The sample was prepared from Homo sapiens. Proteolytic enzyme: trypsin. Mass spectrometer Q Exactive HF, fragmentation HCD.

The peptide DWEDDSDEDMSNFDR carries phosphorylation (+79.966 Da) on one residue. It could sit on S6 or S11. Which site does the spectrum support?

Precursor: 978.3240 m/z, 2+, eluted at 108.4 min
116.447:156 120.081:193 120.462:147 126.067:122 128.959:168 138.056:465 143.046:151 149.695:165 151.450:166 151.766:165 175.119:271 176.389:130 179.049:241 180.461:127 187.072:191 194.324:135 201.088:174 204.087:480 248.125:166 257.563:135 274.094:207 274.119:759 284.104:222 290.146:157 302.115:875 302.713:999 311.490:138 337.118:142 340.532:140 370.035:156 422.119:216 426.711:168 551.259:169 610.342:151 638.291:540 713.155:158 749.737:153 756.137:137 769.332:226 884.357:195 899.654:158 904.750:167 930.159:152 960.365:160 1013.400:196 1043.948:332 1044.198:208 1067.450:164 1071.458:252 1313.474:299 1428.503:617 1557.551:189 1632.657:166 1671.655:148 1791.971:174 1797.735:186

Checked against y5 at 638.291, y6 at 769.332 and y8 at 1013.400: S6 fits, no fit for S11. Modification site S6, peptide DWEDDS(ph)DEDMSNFDR.

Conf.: 0.99
Matched peaks:
  120.081 Imm-F
  175.119 y1
  274.119 a2
  284.104 b2-H2O
  290.146 y2
  302.115 b2
  551.259 y4
  638.291 y5
  769.332 y6
  884.357 y7
  1013.400 y8